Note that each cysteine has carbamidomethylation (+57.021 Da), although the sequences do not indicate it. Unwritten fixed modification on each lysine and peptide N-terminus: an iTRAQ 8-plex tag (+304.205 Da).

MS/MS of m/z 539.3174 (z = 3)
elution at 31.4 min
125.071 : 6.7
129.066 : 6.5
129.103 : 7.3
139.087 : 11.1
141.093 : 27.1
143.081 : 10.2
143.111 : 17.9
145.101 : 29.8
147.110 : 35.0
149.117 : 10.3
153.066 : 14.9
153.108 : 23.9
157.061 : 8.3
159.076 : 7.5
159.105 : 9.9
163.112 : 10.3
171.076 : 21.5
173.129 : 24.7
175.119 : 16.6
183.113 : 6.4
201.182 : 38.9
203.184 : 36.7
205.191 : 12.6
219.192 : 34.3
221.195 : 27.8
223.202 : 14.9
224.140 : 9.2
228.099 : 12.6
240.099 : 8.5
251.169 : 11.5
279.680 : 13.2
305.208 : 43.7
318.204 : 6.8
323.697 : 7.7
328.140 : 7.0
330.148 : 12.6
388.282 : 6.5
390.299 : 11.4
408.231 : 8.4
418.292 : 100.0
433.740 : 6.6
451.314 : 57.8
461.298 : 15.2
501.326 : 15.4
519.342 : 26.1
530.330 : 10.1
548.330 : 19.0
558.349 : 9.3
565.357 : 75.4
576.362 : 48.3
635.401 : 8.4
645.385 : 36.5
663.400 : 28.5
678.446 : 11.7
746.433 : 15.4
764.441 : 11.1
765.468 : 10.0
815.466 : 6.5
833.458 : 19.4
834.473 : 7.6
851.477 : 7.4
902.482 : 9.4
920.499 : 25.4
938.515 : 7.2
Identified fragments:
y1: 451.314
y2: 565.357
y3: 678.446
y4: 765.468
b1: 418.292
b2: 519.342
b3: 576.362
b4: 663.400
b5: 764.441
b6: 851.477
b7: 938.515
y2-17: 548.330
b2-18: 501.326
b3-18: 558.349
b4-18: 645.385
b5-18: 746.433
b6-18: 833.458
b7-18: 920.499
a1: 390.299
a4: 635.401
TG internal: 159.076
cleaved tag: 305.208
Candidate: LTGSTSSLNK 99%
Modifications: only the fixed ones
Chemical formula: C55[13C]14H122N18[15N]2O23
Calculated mass: 1614.9402 Da
Precursor error: -6.1 ppm
Backbone bonds with an ion: 9 of 9
Neutral mass: 1614.930 Da

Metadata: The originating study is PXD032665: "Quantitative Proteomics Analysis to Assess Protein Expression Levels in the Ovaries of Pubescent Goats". Sample: Capra hircus. Experimental condition: strain: Anhui white goat; material: ovary; itraq mix: prepubertal and pubertal ovaries. Proteolysis: trypsin. Spectrometer: Q Exactive HF.